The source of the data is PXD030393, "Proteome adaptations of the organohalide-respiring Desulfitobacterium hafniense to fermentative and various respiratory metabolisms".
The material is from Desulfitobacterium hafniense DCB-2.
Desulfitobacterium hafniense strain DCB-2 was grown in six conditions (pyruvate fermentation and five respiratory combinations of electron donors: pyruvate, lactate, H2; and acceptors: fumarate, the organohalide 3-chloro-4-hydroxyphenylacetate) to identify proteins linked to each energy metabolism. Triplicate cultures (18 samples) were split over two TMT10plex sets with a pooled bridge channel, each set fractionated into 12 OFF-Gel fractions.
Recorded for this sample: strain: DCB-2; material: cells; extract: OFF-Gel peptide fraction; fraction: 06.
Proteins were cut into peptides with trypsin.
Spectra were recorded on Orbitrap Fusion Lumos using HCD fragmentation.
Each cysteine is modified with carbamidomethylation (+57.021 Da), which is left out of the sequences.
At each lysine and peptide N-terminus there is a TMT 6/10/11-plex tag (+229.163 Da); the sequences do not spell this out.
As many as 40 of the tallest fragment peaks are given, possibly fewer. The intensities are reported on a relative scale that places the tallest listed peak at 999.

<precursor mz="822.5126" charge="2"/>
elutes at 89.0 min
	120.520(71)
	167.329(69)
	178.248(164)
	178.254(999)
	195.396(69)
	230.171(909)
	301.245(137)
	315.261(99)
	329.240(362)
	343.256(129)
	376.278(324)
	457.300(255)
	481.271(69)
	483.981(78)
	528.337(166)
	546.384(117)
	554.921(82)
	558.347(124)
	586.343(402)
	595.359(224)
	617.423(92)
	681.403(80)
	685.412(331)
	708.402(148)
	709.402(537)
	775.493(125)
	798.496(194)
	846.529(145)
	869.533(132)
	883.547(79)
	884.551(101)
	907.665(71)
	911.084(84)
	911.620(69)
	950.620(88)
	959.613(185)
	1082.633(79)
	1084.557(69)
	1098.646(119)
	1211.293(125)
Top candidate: VQEVIAGTAAVK (high)
Chemical formula: C68[13C]8H132N16[15N]2O21
Calculated monoisotopic mass: 1643.0024 Da
Mass error: +5.0 ppm
Intensity explained: 51%
Cleavages seen: 9 of 11
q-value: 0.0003
Taxon: Desulfitobacterium hafniense
Measured neutral mass: 1643.011 Da
Residues the ladder does not order: G7-T8, A10-V11
Peak identities:
- intact tag, 230.17
- b3, 586.34
- b1, 329.24
- b4, 685.41
- y1, 376.28
- b2, 457.30
- b5, 798.50
- y8, 959.61
- y7, 846.53
- a1, 301.25
- b6, 869.53
- y6, 775.49
- a3, 558.35
- b9, 1098.65
- y3, 546.38
- y4, 617.42